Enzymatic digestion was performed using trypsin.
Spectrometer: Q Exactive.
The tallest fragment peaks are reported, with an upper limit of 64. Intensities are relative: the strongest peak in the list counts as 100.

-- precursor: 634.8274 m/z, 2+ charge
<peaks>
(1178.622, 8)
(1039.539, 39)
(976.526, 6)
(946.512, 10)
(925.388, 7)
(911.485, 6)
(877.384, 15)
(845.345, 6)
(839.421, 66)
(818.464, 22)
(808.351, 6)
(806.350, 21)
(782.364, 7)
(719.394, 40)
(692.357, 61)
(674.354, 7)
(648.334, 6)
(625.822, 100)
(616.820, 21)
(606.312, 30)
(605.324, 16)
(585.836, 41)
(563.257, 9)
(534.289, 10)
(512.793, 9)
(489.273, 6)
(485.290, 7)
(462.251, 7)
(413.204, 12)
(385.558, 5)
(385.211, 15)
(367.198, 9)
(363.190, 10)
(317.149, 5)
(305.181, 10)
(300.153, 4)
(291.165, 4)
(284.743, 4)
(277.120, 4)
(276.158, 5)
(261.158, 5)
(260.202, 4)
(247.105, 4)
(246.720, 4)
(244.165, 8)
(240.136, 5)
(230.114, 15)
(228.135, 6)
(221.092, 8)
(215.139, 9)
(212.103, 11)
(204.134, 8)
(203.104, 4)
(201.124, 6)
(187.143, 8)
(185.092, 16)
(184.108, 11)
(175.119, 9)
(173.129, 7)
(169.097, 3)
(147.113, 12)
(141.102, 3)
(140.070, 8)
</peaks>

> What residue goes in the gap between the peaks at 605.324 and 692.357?
The two peaks differ by 87.033; this matches serine (S), residue mass 87.032.

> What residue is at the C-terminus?
It is lysine (K).

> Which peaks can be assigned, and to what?
  147.113 y1 +K
  305.181 y3 +SA
  534.289 y5 +TQ
  605.324 y6 +A
  692.357 y7 +S
  839.421 y8 +F
  1039.539 y10 +SL
  230.114 b2 +QT
  317.149 b3 +S
  201.124 y2-NH3
  674.354 y7-H2O
  212.103 b2-H2O
  413.204 b4-NH3
  625.822 prec-H2O++
  261.158 internal LF

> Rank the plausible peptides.
QTSLFSATQSAK - firm

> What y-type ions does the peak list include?
y1, y3, y5, y6, y7, y8 and y10.